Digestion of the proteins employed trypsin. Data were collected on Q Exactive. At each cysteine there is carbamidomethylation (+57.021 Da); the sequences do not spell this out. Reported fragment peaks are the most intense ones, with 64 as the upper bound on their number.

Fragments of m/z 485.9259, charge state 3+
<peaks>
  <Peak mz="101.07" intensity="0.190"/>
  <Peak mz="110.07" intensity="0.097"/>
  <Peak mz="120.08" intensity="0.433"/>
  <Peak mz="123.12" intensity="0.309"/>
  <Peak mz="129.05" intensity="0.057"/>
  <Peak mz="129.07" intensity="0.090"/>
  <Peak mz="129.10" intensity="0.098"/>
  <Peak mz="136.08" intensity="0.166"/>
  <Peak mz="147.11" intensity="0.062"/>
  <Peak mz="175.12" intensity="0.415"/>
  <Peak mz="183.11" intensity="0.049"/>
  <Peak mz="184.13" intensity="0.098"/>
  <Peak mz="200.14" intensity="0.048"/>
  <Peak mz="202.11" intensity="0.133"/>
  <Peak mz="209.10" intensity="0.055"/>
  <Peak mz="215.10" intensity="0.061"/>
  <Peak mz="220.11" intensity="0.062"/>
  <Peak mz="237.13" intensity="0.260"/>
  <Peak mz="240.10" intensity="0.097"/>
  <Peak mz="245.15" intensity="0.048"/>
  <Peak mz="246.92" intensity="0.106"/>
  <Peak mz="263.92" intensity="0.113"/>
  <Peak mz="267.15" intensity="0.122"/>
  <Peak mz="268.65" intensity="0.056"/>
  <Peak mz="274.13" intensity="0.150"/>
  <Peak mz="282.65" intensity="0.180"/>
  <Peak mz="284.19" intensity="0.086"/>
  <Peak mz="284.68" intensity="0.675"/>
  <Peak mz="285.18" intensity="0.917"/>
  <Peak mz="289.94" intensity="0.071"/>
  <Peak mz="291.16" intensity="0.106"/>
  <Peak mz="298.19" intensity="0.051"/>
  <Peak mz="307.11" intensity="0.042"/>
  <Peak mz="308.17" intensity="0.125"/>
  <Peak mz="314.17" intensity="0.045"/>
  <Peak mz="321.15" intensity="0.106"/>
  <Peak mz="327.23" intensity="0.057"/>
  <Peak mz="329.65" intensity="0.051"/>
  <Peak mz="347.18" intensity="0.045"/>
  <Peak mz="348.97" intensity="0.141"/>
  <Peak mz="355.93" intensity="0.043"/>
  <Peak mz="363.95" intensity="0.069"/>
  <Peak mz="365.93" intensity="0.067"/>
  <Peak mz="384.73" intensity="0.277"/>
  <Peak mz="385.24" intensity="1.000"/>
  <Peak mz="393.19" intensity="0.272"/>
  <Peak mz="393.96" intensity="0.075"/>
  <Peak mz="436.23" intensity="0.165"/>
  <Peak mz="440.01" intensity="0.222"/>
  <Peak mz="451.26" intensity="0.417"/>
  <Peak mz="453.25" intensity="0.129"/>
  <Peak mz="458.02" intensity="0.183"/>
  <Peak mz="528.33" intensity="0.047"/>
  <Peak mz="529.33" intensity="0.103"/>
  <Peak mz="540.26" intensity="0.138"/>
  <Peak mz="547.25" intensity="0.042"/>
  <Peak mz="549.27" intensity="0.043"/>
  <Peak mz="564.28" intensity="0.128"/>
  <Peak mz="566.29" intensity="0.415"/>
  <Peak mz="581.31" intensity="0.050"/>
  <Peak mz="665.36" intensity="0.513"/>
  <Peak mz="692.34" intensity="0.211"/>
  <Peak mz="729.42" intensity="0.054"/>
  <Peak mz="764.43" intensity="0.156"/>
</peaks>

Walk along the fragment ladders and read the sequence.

Precursor m/z 485.9259 at 3+ works out to 1454.756 Da neutral mass.

Starting from water plus a proton (19.018), the y series reads from the C-terminus:
y1 175.12: +156.10 = R
y3 451.26: +276.14 = a gap that fits L/I + Y (order open)
y4 566.29: +115.03 = D
y5 665.36: +99.07 = V
y6 764.43: +99.07 = V
Remaining mass between the last y ion and MH+: 691.33 = a gap, not read here

From the N-terminus, the b series, with one proton (1.007) as its origin:
b2 237.13: +236.12 = a gap that fits H + V (order open)
b3 308.17: +71.04 = A
b4 436.23: +128.06 = Q
b5 564.28: +128.05 = Q
b6 692.34: +128.06 = Q

So far the sequence reads [236.12 Da]AQQQVVD[276.14 Da]R, with masses in place of the unread parts.

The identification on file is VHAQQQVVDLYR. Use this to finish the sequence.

Gap 236.12 -> VH (236.127)
Gap 276.14 -> LY (276.147)
Its calculated mass is 1454.763 Da, and the precursor gives 1454.756.

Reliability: 99%
Annotated peaks:
- y1, 175.12
- y3, 451.26
- y4, 566.29
- y5, 665.36
- y6, 764.43
- b2, 237.13
- b3, 308.17
- b4, 436.23
- b5, 564.28
- b5++, 282.65
- b6, 692.34
- y2-NH3, 321.15
- y4-NH3, 549.27
- b5-NH3, 547.25
- b5-NH3++, 274.13
- internal-VVD, 314.17
- immonium Q, 101.07
- immonium H, 110.07
- immonium Y, 136.08